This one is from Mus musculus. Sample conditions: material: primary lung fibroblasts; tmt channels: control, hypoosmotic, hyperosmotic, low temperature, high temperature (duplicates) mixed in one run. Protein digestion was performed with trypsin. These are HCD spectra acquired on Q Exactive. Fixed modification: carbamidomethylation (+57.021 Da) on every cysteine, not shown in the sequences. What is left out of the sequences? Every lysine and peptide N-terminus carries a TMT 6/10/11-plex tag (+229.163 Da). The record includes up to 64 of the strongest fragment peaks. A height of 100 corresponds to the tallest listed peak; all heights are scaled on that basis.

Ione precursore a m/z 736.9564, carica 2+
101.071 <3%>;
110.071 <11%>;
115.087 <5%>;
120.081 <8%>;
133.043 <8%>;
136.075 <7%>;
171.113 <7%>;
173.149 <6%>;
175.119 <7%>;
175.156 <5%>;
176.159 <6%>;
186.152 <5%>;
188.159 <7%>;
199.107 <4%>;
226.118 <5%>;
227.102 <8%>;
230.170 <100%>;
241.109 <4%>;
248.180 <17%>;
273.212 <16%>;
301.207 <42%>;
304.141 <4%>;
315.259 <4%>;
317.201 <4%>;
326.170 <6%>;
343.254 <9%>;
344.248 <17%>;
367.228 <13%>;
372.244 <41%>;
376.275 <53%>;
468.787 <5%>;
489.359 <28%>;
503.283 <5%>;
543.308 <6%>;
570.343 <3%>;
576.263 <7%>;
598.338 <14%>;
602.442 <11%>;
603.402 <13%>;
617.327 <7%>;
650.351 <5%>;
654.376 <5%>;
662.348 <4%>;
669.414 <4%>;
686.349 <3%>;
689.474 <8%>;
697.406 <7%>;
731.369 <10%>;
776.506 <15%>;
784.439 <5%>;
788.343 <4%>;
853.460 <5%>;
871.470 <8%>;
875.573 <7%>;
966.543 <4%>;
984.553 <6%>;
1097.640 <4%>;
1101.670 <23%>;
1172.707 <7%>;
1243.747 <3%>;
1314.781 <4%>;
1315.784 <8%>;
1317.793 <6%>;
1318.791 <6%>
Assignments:
m/z 199.107: int(PE-CO)
m/z 227.102: int(PE)
m/z 230.170: cleaved tag
m/z 273.212: a1
m/z 301.207: b1
m/z 326.170: int(PEV)
m/z 344.248: a2
m/z 372.244: b2
m/z 376.275: y1
m/z 489.359: y2
m/z 570.343: a4
m/z 598.338: b4
m/z 602.442: y3
m/z 669.414: a5
m/z 689.474: y4
m/z 697.406: b5
m/z 776.506: y5
m/z 784.439: b6
m/z 853.460: b7-H2O
m/z 871.470: b7
m/z 875.573: y6
m/z 966.543: b8-H2O
m/z 984.553: b8
m/z 1097.640: b9
m/z 1101.670: y8
m/z 1172.707: y9
Possible identities:
#1 AAPEVSSIIK - confident, 99%
Modified residues: only the fixed ones
Monoisotopic mass: 1471.9016 Da
Share of listed intensity explained: 64%
Bonds covered: 8 of 9
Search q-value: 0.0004
Protein match: ADP-ribosylation factor GTPase-activating protein 3 (Arfgap3, Q9D8S3)
Protein positions: 206-215
Protein's organism: Mus musculus